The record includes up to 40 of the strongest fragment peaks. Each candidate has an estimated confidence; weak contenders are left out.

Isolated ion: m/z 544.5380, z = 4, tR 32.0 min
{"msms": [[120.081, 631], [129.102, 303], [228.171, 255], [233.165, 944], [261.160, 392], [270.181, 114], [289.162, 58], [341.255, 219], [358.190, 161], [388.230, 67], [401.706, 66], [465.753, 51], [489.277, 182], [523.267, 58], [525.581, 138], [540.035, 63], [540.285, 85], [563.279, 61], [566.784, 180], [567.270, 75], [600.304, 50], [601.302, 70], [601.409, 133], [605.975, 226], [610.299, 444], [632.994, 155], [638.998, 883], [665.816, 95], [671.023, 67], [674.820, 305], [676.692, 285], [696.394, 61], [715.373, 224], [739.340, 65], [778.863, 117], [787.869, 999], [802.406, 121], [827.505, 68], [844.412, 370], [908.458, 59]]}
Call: FLVKIPEESSDKSPETVNR - very strong
Theoretical neutral mass: 2174.1219 Da
Error: +0.5 ppm
Neutral mass: 2174.123 Da
Residues whose order the peaks leave open: P14-E15, N18-R19
Annotated peaks:
mz,ion
289.162,y2
388.230,y3
489.277,y4
715.373,y6
358.190,y6++
802.406,y7
401.706,y7++
465.753,y8++
523.267,y9++
566.784,y10++
610.299,y11++
674.820,y12++
739.340,y13++
787.869,y14++
525.581,y14+++
844.412,y15++
563.279,y15+++
908.458,y16++
605.975,y16+++
638.998,y17+++
676.692,y18+++
261.160,b2
601.409,b5
827.505,b7
600.304,y5-H2O
665.816,y12-H2O++
778.863,y14-H2O++
233.165,a2
540.035,p-H2O++++
540.285,p-NH3++++
228.171,VK internal
341.255,LVK internal
120.081,F immonium

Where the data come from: The data were collected using HCD fragmentation. Source: synthetic peptides.